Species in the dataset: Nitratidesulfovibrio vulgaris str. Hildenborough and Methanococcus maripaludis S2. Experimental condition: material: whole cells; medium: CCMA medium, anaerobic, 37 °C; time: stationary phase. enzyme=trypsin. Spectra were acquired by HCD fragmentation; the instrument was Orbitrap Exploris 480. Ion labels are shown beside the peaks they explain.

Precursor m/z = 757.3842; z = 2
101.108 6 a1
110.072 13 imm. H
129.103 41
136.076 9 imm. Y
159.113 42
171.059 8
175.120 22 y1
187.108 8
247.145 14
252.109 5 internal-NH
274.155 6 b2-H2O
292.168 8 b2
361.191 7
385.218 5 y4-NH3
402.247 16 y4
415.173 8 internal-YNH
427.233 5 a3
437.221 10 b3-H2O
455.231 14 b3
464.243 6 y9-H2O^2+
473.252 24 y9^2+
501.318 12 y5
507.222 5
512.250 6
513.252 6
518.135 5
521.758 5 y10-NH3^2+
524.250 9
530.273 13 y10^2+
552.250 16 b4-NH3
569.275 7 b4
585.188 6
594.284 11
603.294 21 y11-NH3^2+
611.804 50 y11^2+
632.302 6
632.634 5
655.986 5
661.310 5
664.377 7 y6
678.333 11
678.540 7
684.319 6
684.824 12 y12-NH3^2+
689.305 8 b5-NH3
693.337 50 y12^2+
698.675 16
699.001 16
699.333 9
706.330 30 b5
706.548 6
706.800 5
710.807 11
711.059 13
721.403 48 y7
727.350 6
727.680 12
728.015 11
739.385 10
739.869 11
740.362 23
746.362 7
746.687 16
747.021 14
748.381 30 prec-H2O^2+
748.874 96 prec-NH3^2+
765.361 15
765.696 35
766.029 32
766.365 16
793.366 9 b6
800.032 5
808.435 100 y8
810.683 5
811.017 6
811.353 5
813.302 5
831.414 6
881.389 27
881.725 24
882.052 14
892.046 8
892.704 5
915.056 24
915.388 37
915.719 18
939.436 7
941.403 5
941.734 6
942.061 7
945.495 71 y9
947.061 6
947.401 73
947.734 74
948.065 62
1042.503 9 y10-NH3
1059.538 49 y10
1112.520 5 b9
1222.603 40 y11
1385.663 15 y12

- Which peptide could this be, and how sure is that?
  KYYNHSGYVGGLR - very strong

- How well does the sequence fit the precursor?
  The expected m/z is 757.3810, making the error +4.3 ppm.

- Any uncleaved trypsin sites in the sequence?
  The enzyme failed to cut after K1, giving a count of 1.

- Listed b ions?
  b2, b3, b4, b5, b6 and b9.

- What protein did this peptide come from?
  Large ribosomal subunit protein uL13 (rplM, Q728T4, Nitratidesulfovibrio vulgaris), residues 73 to 85.